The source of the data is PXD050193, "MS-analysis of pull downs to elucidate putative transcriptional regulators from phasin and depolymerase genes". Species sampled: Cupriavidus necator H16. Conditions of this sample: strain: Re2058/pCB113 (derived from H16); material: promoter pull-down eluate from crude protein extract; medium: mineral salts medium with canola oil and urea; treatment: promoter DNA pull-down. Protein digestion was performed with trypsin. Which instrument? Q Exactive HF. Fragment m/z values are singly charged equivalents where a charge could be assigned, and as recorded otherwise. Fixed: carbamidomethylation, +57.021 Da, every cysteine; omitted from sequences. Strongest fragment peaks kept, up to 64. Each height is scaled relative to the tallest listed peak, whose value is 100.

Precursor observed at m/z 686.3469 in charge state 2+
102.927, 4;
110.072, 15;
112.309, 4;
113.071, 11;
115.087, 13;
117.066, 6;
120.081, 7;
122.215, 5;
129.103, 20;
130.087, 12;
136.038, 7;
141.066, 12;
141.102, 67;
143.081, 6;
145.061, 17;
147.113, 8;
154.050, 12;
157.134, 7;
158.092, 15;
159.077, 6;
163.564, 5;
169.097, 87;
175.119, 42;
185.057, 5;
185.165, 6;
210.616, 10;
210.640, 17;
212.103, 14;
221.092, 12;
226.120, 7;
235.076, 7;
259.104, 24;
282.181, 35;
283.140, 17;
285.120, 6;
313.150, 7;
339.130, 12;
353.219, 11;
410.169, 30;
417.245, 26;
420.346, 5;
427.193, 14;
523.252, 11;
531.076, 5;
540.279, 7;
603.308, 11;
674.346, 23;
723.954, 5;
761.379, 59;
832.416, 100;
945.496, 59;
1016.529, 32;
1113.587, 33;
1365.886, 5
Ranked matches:
  SGNPALASAADLER - 99%
Error: +0.2 ppm | Bond coverage: 10 of 13 | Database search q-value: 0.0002 | From protein: Putative tyrosine-protein phosphatase H16_A0669 (H16_A0669, P40289) | Protein's organism: Cupriavidus necator | Observed mass: 1370.679 Da
Labelled peaks: 115.09 = int. AA-CO; 117.07 = a2; 141.07 = int. AS-H2O; 141.10 = int. PA-CO; 143.08 = int. AA; 145.06 = b2; 158.09 = y1-NH3; 159.08 = int. AS; 169.10 = int. PA; 175.12 = y1; 212.10 = int. NP; 259.10 = b3; 282.18 = int. PAL; 283.14 = int. NPA; 339.13 = b4-NH3; 353.22 = int. PALA; 410.17 = b5-NH3; 417.25 = y3; 427.19 = b5; 523.25 = b6-NH3; 540.28 = b6; 603.31 = y5; 674.35 = y6; 761.38 = y7; 832.42 = y8; 945.50 = y9; 1016.53 = y10; 1113.59 = y11